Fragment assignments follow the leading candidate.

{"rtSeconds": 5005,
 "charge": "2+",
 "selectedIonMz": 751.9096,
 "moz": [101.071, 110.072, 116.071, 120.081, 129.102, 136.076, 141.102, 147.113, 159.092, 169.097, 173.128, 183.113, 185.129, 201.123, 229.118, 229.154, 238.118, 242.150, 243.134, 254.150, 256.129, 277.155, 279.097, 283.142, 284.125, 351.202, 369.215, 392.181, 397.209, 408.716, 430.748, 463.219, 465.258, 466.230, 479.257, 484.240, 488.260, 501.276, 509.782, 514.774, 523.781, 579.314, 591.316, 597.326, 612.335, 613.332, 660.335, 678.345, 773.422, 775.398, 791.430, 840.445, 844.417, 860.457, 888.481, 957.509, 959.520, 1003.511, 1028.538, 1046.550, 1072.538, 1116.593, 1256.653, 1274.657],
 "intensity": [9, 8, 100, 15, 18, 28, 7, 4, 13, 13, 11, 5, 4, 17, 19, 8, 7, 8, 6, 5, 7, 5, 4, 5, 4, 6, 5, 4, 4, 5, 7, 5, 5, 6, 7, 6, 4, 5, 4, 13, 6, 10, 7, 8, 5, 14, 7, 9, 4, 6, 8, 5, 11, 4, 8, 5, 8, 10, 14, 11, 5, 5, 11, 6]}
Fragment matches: 116.071: y1 +P, 229.154: y2 +I, 229.118: b2 +LD, 397.209: b4 +PA, 484.240: b5 +S, 597.326: b6 +I, 840.445: b8 +KD, 1003.511: b9 +Y, 1116.593: b10 +L, 1274.657: b12 +AS, 369.215: y4-H2O, 888.481: y8-H2O, 466.230: b5-H2O, 579.314: b6-H2O, 1256.653: b12-H2O, 201.123: a2, 141.102: int PA-CO, 169.097: int PA, 185.129: int LA, 238.118: int PAS-H2O, 256.129: int PAS, 277.155: int YL, 279.097: int DY, 284.125: int DPA, 392.181: int DYL, 463.219: int DYLA, 612.335: int PASIKD, 136.076: Y immonium
Ranked matches:
* LDPASIKDYLASIP: 99%
Theoretical neutral mass: 1501.8028 Da | Intensity explained: 53% | Bond coverage: 9 of 13 | Neutral mass: 1501.805 Da | Residues whose order the peaks leave open: L1-D2, P3-A4, K7-D8, A11-S12

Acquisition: Organism of origin: Drosophila melanogaster. Digestion was done with trypsin. The instrument was Q Exactive, and the fragmentation method was HCD.